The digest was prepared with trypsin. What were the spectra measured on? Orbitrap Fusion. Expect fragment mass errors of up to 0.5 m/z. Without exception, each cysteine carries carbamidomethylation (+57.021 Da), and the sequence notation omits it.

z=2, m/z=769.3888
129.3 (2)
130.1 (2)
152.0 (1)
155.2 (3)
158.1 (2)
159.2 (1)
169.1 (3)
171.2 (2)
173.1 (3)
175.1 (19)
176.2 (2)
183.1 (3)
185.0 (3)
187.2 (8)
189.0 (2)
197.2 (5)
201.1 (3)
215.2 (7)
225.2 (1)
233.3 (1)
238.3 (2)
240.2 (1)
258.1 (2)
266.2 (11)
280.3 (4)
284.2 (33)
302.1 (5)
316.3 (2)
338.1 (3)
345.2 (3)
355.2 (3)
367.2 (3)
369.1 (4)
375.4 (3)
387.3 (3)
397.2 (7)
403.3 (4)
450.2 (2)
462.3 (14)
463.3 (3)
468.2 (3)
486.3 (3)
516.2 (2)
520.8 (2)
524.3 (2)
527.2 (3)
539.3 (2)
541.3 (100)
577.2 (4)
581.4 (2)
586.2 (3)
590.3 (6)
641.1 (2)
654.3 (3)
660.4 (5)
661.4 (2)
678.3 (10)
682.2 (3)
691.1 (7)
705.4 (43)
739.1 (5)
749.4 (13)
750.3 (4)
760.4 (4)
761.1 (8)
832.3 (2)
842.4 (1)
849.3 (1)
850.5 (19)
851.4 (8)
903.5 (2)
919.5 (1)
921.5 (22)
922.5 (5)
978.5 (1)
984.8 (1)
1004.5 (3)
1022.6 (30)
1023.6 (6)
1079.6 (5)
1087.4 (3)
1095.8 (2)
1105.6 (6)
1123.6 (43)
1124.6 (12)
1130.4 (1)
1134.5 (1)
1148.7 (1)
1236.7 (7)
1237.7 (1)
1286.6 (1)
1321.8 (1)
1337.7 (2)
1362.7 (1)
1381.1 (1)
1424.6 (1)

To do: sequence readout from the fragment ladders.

Since the precursor at m/z 769.3888 has charge 2+, its neutral mass is 1536.763 Da.

y ions in order from the C-terminus, measured from water plus a proton (19.018):
y1 175.1: +156.1 = R
y 462.3: +287.2 = a mass that would fit M + R, or T + W
y 577.2: +114.9 = D
y 678.3: +101.1 = T
y 749.4: +71.1 = A
y 850.5: +101.1 = T
y 921.5: +71.0 = A
y 1022.6: +101.1 = T
y 1123.6: +101.0 = T
y 1236.7: +113.1 = L/I
y 1337.7: +101.0 = T
Interval from the last y ion to the full peptide (MH+): 200.1 = a mass that would fit A + E, or L/I + S, or T + V

Stepping through the b ions from the N-terminus, beginning from a proton (1.007):
b2 201.1: +200.1 = a mass that would fit A + E, or L/I + S, or T + V
b3 302.1: +101.0 = T
b5 516.2: +214.1 = a mass that would fit D + V, or L/I + T

Together the steps give (200.1 Da)TLTTATATD(287.2 Da)R, with each open stretch written as its mass. L stands for leucine or isoleucine, which have the same mass.

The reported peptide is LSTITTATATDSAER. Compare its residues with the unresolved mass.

200.1 Da is LS, whose residues add up to 200.116.
287.2 Da is SAE, whose residues add up to 287.112.
Whole peptide: calculated 1536.763 Da, measured 1536.763.

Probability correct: 0.99
Assigned peaks:
  173.1 a2
  175.1 y1
  183.1 b2-H2O
  201.1 b2
  284.2 b3-H2O
  302.1 b3
  387.3 a4
  397.2 b4-H2O
  462.3 y4
  463.3 y4 M+1
  516.2 b5
  577.2 y5
  678.3 y6
  749.4 y7
  750.3 y7 M+1
  850.5 y8
  851.4 y8 M+1
  903.5 y9-H2O
  921.5 y9
  922.5 y9 M+1
  1004.5 y10-H2O
  1022.6 y10
  1023.6 y10 M+1
  1105.6 y11-H2O
  1123.6 y11
  1124.6 y11 M+1
  1236.7 y12
  1237.7 y12 M+1
  1337.7 y13